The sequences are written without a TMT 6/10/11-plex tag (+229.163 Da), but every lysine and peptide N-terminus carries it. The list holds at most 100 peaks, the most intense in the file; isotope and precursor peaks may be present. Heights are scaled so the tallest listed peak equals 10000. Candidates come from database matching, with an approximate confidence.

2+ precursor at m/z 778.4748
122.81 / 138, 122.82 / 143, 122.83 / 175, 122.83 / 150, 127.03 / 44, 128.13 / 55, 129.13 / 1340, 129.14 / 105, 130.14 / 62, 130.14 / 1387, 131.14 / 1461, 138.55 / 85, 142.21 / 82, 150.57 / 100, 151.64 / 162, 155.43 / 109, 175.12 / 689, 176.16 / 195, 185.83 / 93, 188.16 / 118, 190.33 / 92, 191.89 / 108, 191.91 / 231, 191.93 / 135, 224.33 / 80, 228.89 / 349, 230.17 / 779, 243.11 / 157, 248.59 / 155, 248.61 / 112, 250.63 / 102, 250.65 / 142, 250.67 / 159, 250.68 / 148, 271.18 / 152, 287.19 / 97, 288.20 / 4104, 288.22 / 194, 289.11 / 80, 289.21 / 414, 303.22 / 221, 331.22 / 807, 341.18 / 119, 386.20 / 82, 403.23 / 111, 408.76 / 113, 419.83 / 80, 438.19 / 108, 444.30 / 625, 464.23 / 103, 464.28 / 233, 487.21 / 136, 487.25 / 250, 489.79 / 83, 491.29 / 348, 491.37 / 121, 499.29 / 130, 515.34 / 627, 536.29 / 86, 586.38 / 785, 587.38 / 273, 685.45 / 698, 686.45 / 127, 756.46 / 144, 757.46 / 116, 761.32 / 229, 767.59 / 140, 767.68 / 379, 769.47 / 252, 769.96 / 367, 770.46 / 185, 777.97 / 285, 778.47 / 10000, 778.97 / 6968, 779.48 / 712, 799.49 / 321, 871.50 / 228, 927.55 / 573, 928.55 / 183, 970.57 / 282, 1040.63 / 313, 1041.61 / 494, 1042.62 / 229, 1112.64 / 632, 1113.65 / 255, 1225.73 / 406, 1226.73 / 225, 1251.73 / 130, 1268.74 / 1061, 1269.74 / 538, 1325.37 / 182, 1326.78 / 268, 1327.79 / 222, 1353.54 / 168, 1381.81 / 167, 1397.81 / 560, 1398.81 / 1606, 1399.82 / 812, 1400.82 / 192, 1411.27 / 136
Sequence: TLAAVNQILDLR
Confidence in the match: 0.99
Other candidates: none found
Elemental formula: C66[13C]4H123N18[15N]O20; Mass error: +3.5 ppm; Share of listed intensity explained: 78%; Cleavages seen: 11 of 11; Observed mass: 1554.935 Da
Labelled peaks: y1 175.12, y2 288.20, y3 403.23, y7 871.50, y8 970.57, y9 1041.61, y10 1112.64, y11 1225.73, b1 331.22, b2 444.30, b3 515.34, b4 586.38, b5 685.45, b6 799.49, b7 927.55, b8 1040.63, b10 1268.74, y2-NH3 271.18, y3-NH3 386.20, y4-NH3 499.29, b10-NH3 1251.73, a1 303.22, parent-H2O²⁺ 769.47, parent-NH3²⁺ 769.96, parent²⁺ 778.47, internal-NQ 243.11, intact tag 230.17, tag reporter 128.13, tag reporter 129.13, tag reporter 129.14, tag reporter 130.14, tag reporter 130.14, tag reporter 131.14, y2 iso1 289.21, b4 iso1 587.38, b5 iso1 686.45, parent-NH3²⁺ iso1 770.46, parent²⁺ iso1 778.97, parent²⁺ iso2 779.48, b7 iso1 928.55, y9 iso1 1042.62, y10 iso1 1113.65, y11 iso1 1226.73, b10 iso1 1269.74

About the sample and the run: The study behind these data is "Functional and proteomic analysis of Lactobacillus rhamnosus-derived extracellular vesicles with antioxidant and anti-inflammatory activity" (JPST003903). The material is from Lacticaseibacillus rhamnosus. The sample: strain: BS-Pro-8 (KCTC 15876BP); material: bacterial vesicles (extracellular vesicles and cell-derived vesicles, pooled); method: TMT 6-plex, nano-LC C18, Orbitrap Exploris 480; tmt channels: extracellular vesicles and cell-derived vesicles. The sample was digested using trypsin. These are HCD spectra.